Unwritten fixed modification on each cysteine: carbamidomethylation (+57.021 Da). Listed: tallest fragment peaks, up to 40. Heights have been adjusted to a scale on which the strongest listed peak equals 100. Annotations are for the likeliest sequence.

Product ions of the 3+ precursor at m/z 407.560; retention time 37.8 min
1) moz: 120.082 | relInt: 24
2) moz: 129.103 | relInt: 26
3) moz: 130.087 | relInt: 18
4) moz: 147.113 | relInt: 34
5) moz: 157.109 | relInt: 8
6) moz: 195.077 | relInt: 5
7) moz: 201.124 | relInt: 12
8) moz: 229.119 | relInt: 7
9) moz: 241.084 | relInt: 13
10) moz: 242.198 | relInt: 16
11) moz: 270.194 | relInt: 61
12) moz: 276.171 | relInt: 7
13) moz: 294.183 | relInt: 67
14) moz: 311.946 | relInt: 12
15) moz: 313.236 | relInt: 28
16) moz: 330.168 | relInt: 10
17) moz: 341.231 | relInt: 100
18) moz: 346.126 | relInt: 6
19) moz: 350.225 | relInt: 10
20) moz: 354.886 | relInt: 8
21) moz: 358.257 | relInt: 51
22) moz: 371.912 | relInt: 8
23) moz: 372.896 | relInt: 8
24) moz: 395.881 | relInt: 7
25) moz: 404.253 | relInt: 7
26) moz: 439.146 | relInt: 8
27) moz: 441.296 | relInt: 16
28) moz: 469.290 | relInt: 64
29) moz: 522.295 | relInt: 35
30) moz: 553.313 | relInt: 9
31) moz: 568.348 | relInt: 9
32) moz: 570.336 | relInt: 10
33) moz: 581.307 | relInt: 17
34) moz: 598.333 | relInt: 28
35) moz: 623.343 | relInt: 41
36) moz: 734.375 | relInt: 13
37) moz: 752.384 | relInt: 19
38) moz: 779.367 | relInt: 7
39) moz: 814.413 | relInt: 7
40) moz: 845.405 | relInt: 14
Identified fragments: 147.113 y1, 294.183 y2, 522.295 y4, 623.343 y5, 752.384 y6, 270.194 b2, 341.231 b3, 469.290 b4, 598.333 b5, 814.413 b7, 129.103 y1-18, 130.087 y1-17, 276.171 y2-18, 734.375 y6-18, 581.307 b5-17, 242.198 a2, 313.236 a3, 441.296 a4, 570.336 a5, 201.124 internal DI-28, 229.119 internal DI, 330.168 internal TDI, 346.126 internal ETD, 120.082 immonium F
Possible identities:
- RLAQETDIFK (secure, 99%)
Mods: none | Calculated mass: 1219.6561 Da | Intensity explained: 78% | Backbone bonds with an ion: 8 of 9 | Source protein: 40S small subunit processome assembly factor 1 (FSAF1, Q8NDD1) | Residues: 230-239 | Protein's organism: Homo sapiens | Observed mass: 1219.658 Da

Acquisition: The biological source of the sample is Homo sapiens. Protease for the digest: trypsin. Frag. method: HCD.